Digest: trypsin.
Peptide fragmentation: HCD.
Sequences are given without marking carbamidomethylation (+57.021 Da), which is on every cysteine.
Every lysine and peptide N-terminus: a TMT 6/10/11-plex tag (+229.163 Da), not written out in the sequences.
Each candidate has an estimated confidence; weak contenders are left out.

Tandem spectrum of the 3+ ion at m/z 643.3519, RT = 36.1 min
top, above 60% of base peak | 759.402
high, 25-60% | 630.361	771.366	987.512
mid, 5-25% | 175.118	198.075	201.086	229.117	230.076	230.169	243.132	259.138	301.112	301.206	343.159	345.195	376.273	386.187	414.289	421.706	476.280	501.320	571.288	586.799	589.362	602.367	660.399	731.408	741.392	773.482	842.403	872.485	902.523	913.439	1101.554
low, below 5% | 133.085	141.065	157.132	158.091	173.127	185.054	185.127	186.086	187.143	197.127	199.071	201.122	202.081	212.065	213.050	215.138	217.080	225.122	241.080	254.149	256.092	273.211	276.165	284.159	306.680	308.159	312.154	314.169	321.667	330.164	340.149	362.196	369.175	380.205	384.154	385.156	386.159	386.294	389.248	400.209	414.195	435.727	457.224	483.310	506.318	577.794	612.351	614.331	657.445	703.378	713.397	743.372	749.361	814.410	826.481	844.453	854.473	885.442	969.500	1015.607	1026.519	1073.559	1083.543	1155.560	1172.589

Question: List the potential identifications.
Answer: DPEAEAALELALSITR [near certain]

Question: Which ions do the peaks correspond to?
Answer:
| m/z | ion |
|---|---|
| 175.118 | y1+ |
| 276.165 | y2+ |
| 389.248 | y3+ |
| 476.280 | y4+ |
| 589.362 | y5+ |
| 660.399 | y6+ |
| 773.482 | y7+ |
| 902.523 | y8+ |
| 1015.607 | y9+ |
| 345.195 | b1+ |
| 571.288 | b3+ |
| 771.366 | b5+ |
| 842.403 | b6+ |
| 913.439 | b7+ |
| 1026.519 | b8+ |
| 1155.560 | b9+ |
| 158.091 | y1-NH3+ |
| 259.138 | y2-NH3+ |
| 743.372 | a5+ |
| 814.410 | a6+ |
| 885.442 | a7+ |
| 314.169 | int. ALE |
| 343.159 | int. AEAA |
| 230.169 | intact tag |

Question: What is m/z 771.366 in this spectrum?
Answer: Identity of m/z 771.366: b5+ - the first 5 residues (DPEAE), charge 1+.

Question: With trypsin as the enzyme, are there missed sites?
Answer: Zero missed sites.

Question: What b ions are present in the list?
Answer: b1, b3, b5, b6, b7, b8 and b9.